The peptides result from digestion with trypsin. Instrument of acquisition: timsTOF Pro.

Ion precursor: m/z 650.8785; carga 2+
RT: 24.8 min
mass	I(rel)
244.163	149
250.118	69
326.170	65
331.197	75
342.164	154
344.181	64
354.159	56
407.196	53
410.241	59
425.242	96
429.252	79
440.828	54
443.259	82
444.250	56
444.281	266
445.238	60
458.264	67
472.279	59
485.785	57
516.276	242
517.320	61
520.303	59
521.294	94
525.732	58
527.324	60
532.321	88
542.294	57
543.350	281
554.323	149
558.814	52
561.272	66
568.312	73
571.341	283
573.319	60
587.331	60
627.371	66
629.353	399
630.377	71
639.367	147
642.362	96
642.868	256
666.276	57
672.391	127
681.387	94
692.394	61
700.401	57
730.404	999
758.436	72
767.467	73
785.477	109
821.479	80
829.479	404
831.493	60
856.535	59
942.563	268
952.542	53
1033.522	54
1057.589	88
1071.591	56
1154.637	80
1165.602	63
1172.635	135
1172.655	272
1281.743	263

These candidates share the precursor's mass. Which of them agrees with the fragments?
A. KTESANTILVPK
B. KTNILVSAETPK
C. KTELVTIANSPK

C, i.e. KTELVTIANSPK.

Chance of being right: 99%
Assignments: 244.163 (y2), 326.170 (int TEL-H2O), 331.197 (y3), 342.164 (b3-NH3), 344.181 (int TEL), 444.281 (a4), 445.238 (y4), 472.279 (b4), 485.785 (b9^2), 516.276 (y5), 543.350 (a5), 554.323 (b5-NH3), 571.341 (b5), 629.353 (y6), 642.362 (parent-NH3^2), 672.391 (b6), 730.404 (y7), 767.467 (b7-H2O), 785.477 (b7), 829.479 (y8), 942.563 (y9), 952.542 (b9-H2O), 1057.589 (b10), 1071.591 (y10), 1154.637 (b11), 1172.655 (y11)